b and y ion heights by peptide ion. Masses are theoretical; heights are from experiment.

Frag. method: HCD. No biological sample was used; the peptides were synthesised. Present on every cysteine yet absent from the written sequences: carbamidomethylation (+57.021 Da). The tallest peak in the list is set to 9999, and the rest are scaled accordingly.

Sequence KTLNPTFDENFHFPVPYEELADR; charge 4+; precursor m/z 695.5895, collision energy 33
  175.119: 7948 (y1+)
  230.150: 302 (b2+)
  237.637: 327 (y4++)
  290.146: 2063 (y2+)
  343.234: 523 (b3+)
  361.183: 7631 (y3+)
  457.277: 1578 (b4+)
  474.267: 6484 (y4+)
  496.738: 4724 (y8++)
  563.607: 299 (b14+++)
  603.310: 8188 (y5+)
  655.377: 464 (b6+)
  722.846: 6801 (b12++)
  732.352: 9677 (y6+)
  796.381: 8715 (b13++)
  802.446: 850 (b7+)
  844.907: 2095 (b14++)
  894.441: 7616 (b15++)
  895.416: 9999 (y7+)
  917.473: 834 (b8+)
  992.468: 4152 (y8+)
  1024.499: 719 (b17++)
  1160.558: 505 (b10+)
  1307.627: 1108 (b11+)

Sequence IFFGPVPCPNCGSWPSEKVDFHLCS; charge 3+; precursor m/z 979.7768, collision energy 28
  261.160: 7065 (b2+)
  266.081: 1426 (y2+)
  379.165: 629 (y3+)
  408.228: 476 (b3+)
  465.250: 729 (b4+)
  516.224: 2232 (y4+)
  562.302: 355 (b5+)
  659.808: 944 (y11++)
  661.371: 1254 (b6+)
  663.292: 2649 (y5+)
  752.848: 470 (y12++)
  778.319: 1241 (y6+)
  918.454: 572 (b8+)
  1005.482: 860 (y8+)
  1010.438: 6122 (y17++)
  1090.453: 471 (y18++)
  1134.525: 442 (y9+)
  1138.980: 9999 (y19++)
  1221.557: 588 (y10+)
  1237.040: 671 (y21++)
  1265.551: 778 (y22++)
  1318.610: 3686 (y11+)
  1339.085: 271 (y23++)
  1504.689: 373 (y12+)
  1591.721: 331 (y13+)
  1648.742: 443 (y14+)

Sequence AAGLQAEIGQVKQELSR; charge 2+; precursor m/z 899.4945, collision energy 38
  143.081: 1521 (b2+)
  175.119: 1701 (y1+)
  200.103: 6415 (b3+)
  262.151: 886 (y2+)
  313.187: 2342 (b4+)
  375.235: 1700 (y3+)
  441.246: 876 (b5+)
  504.278: 1349 (y4+)
  512.283: 570 (b6+)
  522.793: 493 (y9++)
  579.336: 456 (y10++)
  632.336: 2095 (y5+)
  641.325: 720 (b7+)
  643.857: 111 (y11++)
  679.375: 404 (y12++)
  743.405: 649 (y13++)
  754.409: 130 (b8+)
  760.431: 2905 (y6+)
  828.457: 220 (y15++)
  859.500: 1970 (y7+)
  987.558: 1315 (y8+)
  1044.580: 9999 (y9+)
  1157.664: 5126 (y10+)
  1286.706: 3784 (y11+)
  1357.743: 5156 (y12+)
  1485.802: 1200 (y13+)

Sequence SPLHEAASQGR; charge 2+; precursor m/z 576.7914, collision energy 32
  175.119: 586 (y1+)
  185.092: 2326 (b2+)
  232.140: 253 (y2+)
  298.176: 682 (b3+)
  360.199: 191 (y3+)
  428.207: 9999 (y8++)
  435.235: 1540 (b4+)
  447.231: 1085 (y4+)
  484.749: 1355 (y9++)
  489.736: 330 (b10++)
  518.268: 1980 (y5+)
  533.275: 2207 (y10++)
  564.278: 1377 (b5+)
  589.305: 6420 (y6+)
  635.315: 657 (b6+)
  706.352: 350 (b7+)
  718.348: 8622 (y7+)
  855.407: 6005 (y8+)
  968.491: 2392 (y9+)
  978.464: 222 (b10+)

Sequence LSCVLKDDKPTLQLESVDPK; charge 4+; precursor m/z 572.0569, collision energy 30
  147.113: 1442 (y1+)
  201.123: 1055 (b2+)
  244.166: 9999 (y2+)
  359.193: 333 (y3+)
  361.154: 439 (b3+)
  458.261: 189 (y4+)
  460.222: 584 (b4+)
  500.269: 169 (b13+++)
  545.293: 1531 (y5+)
  573.307: 4626 (b5+)
  629.329: 223 (b11++)
  642.358: 140 (y17+++)
  674.336: 1224 (y6+)
  685.871: 320 (b12++)
  695.701: 125 (y18+++)
  724.712: 232 (y19+++)
  749.900: 380 (b13++)
  787.420: 879 (y7+)
  806.442: 190 (b14++)
  816.428: 130 (b7+)
  913.499: 204 (y16++)
  914.480: 167 (b16++)
  915.478: 236 (y8+)
  931.455: 282 (b8+)

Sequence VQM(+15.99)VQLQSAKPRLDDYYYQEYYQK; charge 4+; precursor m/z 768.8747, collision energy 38
  138.089: 291 (y2++)
  147.113: 2766 (y1+)
  228.134: 9999 (b2+)
  275.171: 3232 (y2+)
  375.170: 8036 (b3+)
  438.235: 4755 (y3+)
  474.238: 1102 (b4+)
  601.298: 3791 (y4+)
  602.297: 1733 (b5+)
  715.381: 345 (b6+)
  730.341: 2510 (y5+)
  858.399: 1756 (y6+)
  863.451: 336 (b15++)
  972.444: 681 (y14++)
  1021.463: 1411 (y7+)
  1115.526: 1167 (y17++)
  1179.556: 429 (y18++)
  1184.526: 476 (y8+)
  1236.597: 980 (b20++)

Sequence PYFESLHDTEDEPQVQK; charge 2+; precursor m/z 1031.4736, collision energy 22
  147.113: 1678 (y1+)
  275.171: 3864 (y2+)
  537.234: 2744 (b4+)
  599.351: 9999 (y5+)
  728.394: 7450 (y6+)
  737.350: 3388 (b6+)
  844.857: 2754 (b14++)
  874.409: 2143 (b7+)
  901.416: 2524 (y15++)
  958.421: 3261 (b16++)
  989.436: 2370 (b8+)
  1090.484: 2795 (b9+)
  1188.538: 4726 (y10+)
  1325.597: 6132 (y11+)
  1334.554: 4814 (b11+)
  1463.596: 5214 (b12+)
  1525.713: 3239 (y13+)

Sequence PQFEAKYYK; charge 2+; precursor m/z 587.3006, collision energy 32
  147.113: 2732 (y1+)
  226.119: 9999 (b2+)
  310.176: 2593 (y2+)
  336.689: 47 (y5++)
  373.187: 1318 (b3+)
  401.211: 72 (y6++)
  432.716: 429 (b7++)
  473.239: 2280 (y3+)
  474.745: 202 (y7++)
  502.230: 986 (b4+)
  514.248: 248 (b8++)
  538.774: 626 (y8++)
  573.267: 790 (b5+)
  601.334: 1041 (y4+)
  672.372: 1835 (y5+)
  701.362: 613 (b6+)
  801.414: 1616 (y6+)
  864.425: 634 (b7+)
  948.483: 5927 (y7+)
  1027.488: 378 (b8+)
  1076.541: 1410 (y8+)

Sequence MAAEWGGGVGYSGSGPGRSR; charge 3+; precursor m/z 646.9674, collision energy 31
  175.119: 387 (y1+)
  203.085: 1837 (b2+)
  274.122: 1590 (b3+)
  403.165: 788 (b4+)
  430.720: 182 (y9++)
  512.252: 159 (y10++)
  540.763: 903 (y11++)
  589.244: 151 (b5+)
  590.297: 259 (y12++)
  618.808: 705 (y13++)
  647.318: 5141 (y14++)
  675.829: 9999 (y15++)
  768.869: 8207 (y16++)
  833.390: 3369 (y17++)
  868.909: 4929 (y18++)
  904.427: 1910 (y19++)

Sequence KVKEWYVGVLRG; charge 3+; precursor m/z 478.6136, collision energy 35
  222.650: 74 (y4++)
  228.171: 343 (b2+)
  232.140: 100 (y2+)
  300.695: 98 (y6++)
  336.197: 45 (b5++)
  345.224: 914 (y3+)
  356.266: 112 (b3+)
  417.729: 237 (b6++)
  444.293: 886 (y4+)
  475.266: 54 (y8++)
  485.308: 155 (b4+)
  501.314: 9999 (y5+)
  600.383: 3637 (y6+)
  603.835: 137 (y10++)
  653.369: 212 (y11++)
  671.388: 289 (b5+)
  763.446: 640 (y7+)
  834.451: 576 (b6+)
  949.525: 198 (y8+)
  1078.568: 197 (y9+)

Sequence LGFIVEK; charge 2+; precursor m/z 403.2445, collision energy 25
  147.113: 629 (y1+)
  171.113: 1734 (b2+)
  276.155: 1121 (y2+)
  318.181: 1157 (b3+)
  375.224: 1987 (y3+)
  431.265: 125 (b4+)
  488.308: 1732 (y4+)
  530.334: 43 (b5+)
  635.376: 3469 (y5+)
  659.376: 15 (b6+)
  692.398: 9999 (y6+)